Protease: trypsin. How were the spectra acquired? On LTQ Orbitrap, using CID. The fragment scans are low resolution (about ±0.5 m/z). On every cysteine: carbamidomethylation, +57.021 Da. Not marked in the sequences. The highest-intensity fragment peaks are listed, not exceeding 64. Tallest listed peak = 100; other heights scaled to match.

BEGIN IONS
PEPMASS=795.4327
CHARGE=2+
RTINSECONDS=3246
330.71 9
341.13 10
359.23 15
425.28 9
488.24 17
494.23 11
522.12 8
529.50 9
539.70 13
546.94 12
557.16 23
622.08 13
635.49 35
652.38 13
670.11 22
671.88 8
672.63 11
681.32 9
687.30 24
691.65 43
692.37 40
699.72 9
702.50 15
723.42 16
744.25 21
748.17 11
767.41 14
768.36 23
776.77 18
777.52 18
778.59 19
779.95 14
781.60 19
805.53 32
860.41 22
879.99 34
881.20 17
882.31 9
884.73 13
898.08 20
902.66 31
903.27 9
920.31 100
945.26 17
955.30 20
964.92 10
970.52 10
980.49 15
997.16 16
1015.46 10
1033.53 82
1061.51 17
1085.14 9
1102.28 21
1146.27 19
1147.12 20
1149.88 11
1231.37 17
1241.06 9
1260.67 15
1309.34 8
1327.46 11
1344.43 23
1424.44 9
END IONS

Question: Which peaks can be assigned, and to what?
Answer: 341.13: y3-18 | 359.23: y3 | 488.24: y4 | 557.16: b5 | 635.49: y5 | 670.11: b6 | 692.37: y6 | 805.53: y7 | 903.27: y8-17 | 920.31: y8 | 955.30: b9 | 1033.53: y9 | 1102.28: b10 | 1231.37: b11 | 1260.67: y11 | 1327.46: b12-17 | 1344.43: b12

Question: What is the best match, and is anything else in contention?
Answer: LSENLLDLGFELAR 0.99